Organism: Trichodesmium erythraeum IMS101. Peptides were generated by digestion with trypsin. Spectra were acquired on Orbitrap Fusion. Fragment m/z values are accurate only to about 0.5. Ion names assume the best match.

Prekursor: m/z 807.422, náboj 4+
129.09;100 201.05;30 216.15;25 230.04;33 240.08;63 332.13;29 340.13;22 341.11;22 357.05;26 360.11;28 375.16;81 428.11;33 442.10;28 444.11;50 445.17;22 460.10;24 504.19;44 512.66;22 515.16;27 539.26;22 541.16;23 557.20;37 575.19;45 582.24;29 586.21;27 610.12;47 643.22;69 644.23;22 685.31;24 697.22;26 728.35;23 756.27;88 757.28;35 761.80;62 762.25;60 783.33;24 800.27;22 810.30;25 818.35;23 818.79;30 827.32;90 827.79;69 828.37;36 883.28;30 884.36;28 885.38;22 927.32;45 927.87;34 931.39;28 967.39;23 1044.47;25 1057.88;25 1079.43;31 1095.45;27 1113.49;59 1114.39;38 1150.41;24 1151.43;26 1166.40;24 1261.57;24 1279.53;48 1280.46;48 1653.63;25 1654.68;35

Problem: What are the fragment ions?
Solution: y3 +KDI (375.16), y4 +E (504.19), y5 +A (575.19), y8 +NEL (931.39), y9 +I (1044.47), y14 (1653.63), y16^2 +AE (927.32), y18^2 +FL (1057.88), b2 +SK (216.15), b4 +VE (444.11), b5 +A (515.16), b6 +A (586.21), b7 +G (643.22), b8 +I (756.27), b12 (1113.49), y3-18 (357.05), y7-17 (800.27), b12-18 (1095.45), b12^2 or y5-18 (557.20), a8 or b21^3 (728.35), b10-18 or b19^2 (967.39), b24-17^2 or b24-18^2 (1261.57), b7 isotope (644.23), b8 isotope (757.28), b12 isotope (1114.39)

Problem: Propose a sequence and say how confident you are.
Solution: SKVEAAGIQTGAFLAEPFDHLINELAEKDI
Assignment confidence: very strong